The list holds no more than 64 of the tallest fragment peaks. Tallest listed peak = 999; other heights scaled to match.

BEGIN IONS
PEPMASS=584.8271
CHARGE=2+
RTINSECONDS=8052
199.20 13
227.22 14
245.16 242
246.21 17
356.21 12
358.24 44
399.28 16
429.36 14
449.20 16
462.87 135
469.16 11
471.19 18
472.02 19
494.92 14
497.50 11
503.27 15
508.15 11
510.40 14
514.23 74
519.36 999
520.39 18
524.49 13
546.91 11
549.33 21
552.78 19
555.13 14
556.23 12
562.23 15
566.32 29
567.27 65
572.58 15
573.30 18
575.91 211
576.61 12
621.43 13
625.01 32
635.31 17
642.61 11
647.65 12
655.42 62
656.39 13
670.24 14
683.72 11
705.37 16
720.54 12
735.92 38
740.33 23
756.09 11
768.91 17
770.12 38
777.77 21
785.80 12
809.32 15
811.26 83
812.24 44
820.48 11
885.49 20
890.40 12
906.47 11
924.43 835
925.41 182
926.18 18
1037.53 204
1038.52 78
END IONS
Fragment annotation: 245.16 y2, 358.24 y3, 655.42 y6, 885.49 y8, 514.23 b5, 740.33 b7, 811.26 b8, 924.43 b9, 1037.53 b10, 575.91 parent-H2O²⁺, 656.39 y6+i, 812.24 b8+i, 925.41 b9+i, 1038.52 b10+i
Proposed peptides:
1. LAVDDPEAILL - 0.99
PTMs: none
Formula: C53H89N11O18
Calculated mass: 1167.6387 Da
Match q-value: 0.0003
Source protein: FRAS1-related extracellular matrix protein 2 (FREM2, Q5SZK8)
Location: 2974-2984
Precursor neutral mass: 1167.640 Da
Specificity: one end was not made by the enzyme

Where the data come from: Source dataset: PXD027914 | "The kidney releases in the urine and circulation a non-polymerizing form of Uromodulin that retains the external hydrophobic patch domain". The sample comes from Homo sapiens. Sample conditions: method: Orbitrap Fusion Lumos, chymotrypsin digest, CID. The proteins underwent chymotrypsin digestion. Fragmentation used: CID. The fragment scans are low resolution (about ±0.5 m/z).